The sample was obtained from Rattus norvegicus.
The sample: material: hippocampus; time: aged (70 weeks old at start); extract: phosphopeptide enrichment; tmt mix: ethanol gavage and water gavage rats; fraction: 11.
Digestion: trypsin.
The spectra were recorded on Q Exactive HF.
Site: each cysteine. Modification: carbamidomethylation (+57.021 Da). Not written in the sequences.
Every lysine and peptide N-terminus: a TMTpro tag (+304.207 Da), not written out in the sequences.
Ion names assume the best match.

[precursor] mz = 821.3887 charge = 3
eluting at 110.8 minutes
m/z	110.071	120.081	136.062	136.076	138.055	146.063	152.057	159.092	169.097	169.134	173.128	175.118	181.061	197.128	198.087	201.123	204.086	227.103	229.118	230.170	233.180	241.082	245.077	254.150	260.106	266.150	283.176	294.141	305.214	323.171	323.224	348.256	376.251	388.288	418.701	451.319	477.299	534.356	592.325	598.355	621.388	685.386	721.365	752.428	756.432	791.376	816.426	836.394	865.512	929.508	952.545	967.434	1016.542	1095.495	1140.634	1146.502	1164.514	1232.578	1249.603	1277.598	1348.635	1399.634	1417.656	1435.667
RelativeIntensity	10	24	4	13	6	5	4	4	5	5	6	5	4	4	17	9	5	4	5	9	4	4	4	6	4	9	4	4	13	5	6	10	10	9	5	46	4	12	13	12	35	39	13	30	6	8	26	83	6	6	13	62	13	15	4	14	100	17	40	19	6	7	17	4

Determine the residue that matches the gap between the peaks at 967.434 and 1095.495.
The residue matching the gap of 128.061 is glutamine (Q), residue mass 128.059.

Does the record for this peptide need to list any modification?
Yes. Reportable: phosphorylation on S8 and oxidation on M15.

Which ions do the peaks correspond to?
173.13 [int. SL-CO], 201.12 [int. SL], 245.08 [int. DE], 260.11 [int. MQ], 305.21 [intact tag], 348.26 [a1+], 376.25 [b1+], 451.32 [y1+], 477.30 [b2+], 534.36 [y2-CH4SO+], 592.33 [b3+], 598.36 [y2+], 621.39 [y3-CH4SO+], 685.39 [y3+], 721.37 [b4+], 752.43 [y4-CH4SO+], 816.43 [y4+], 836.39 [b5+], 865.51 [y5-CH4SO+], 929.51 [y5+], 952.55 [y6-CH4SO+], 967.43 [b6+], 1016.54 [y6+], 1095.50 [b7+], 1164.51 [b8-H3PO4+], 1277.60 [b9-H3PO4+], 1348.64 [b10-H3PO4+], 1435.67 [b11-H3PO4+]

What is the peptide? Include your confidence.
ATDEDMQS[+79.9663]LASLMSM[+15.9949]K
Match confidence: 0.99

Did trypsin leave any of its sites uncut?
No, none.

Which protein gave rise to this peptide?
EH domain binding protein 1 (Ehbp1, F1LVX2), residues 164 to 179 (other genes whose proteins hold it: 1).